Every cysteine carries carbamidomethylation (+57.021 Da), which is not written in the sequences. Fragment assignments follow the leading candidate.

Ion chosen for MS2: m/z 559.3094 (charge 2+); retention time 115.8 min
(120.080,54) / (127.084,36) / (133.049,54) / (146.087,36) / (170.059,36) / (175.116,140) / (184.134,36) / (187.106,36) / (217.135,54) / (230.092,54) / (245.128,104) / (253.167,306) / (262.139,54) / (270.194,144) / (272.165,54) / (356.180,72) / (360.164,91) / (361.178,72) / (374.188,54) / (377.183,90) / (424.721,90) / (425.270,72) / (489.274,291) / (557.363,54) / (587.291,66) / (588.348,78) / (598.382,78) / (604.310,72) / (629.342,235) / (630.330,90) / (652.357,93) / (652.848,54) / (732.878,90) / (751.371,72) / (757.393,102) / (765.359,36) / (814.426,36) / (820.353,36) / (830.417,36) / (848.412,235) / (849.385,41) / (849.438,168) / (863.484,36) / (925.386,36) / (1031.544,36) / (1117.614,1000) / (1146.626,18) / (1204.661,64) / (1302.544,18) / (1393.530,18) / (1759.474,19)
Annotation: 175.116: y1, 489.274: y4, 604.310: y5, 751.371: y6, 848.412: y7, 424.721: y7 2+, 270.194: b2, 629.342: b5, 757.393: b6, 245.128: y2-NH3, 830.417: y7-H2O, 253.167: b2-NH3, 1117.614: precursor, 120.080: immonium F
Interpretation: LRPFDQVSR [99%]
Backbone bonds with an ion: 6 of 8; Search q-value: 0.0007

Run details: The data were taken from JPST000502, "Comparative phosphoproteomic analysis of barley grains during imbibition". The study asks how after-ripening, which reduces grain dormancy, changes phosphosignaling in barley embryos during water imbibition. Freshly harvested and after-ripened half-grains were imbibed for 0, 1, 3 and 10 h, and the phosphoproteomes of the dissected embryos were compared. Recorded for this sample: organism: Hordeum vulgare; strain: Golden Promise; material: embryo; extract: phosphopeptide enrichment (HAMMOC, titania). The peptides come from proteins digested with trypsin. Spectra were acquired on TripleTOF 5600.